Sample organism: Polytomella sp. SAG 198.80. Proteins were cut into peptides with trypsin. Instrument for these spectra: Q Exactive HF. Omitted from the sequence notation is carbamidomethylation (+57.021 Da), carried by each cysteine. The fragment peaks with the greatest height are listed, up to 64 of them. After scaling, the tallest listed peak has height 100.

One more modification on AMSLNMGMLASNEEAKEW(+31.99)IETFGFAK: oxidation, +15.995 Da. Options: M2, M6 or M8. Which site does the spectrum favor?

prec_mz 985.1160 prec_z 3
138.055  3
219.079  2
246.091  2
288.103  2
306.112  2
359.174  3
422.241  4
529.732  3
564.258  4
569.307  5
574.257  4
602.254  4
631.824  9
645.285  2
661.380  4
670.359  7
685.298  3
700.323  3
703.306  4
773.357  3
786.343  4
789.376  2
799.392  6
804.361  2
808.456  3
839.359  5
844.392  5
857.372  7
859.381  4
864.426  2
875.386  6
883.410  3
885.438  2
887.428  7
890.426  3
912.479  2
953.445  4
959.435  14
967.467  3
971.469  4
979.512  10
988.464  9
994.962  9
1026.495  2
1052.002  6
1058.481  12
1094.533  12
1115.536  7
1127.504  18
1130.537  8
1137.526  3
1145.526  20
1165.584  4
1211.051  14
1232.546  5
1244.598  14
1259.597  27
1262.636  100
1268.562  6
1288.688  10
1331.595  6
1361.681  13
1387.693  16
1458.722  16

Modified at M2: AM(+15.99)SLNMGMLASNEEAKEW(+31.99)IETFGFAK. The modification must be on M2, not on M6, to fit b(2) at 219.079, b(3) at 306.112 and y(21) 2+ at 1211.051. ion(s): b(2) at 219.079, y(20) 2+ at 1145.526 and y(21) 2+ at 1211.051 | fits: M2 | does not fit: M8.

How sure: 90%
Ions assigned: 1259.597 y(10) | 1145.526 y(20) 2+ | 1387.693 y(11) | 1458.722 y(12) | 959.435 y(16) 2+ | 1211.051 y(21) 2+ | 994.962 y(17) 2+ | 1130.537 y(9) | 670.359 y(6) | 799.392 y(7) | 839.359 b(16)-NH3 2+ | 569.307 y(5) | 422.241 y(4) | 359.174 internal LNM | 883.410 y(23) 3+ | 219.079 b(2) | 306.112 b(3) | 288.103 b(3)-H2O | 912.479 y(8)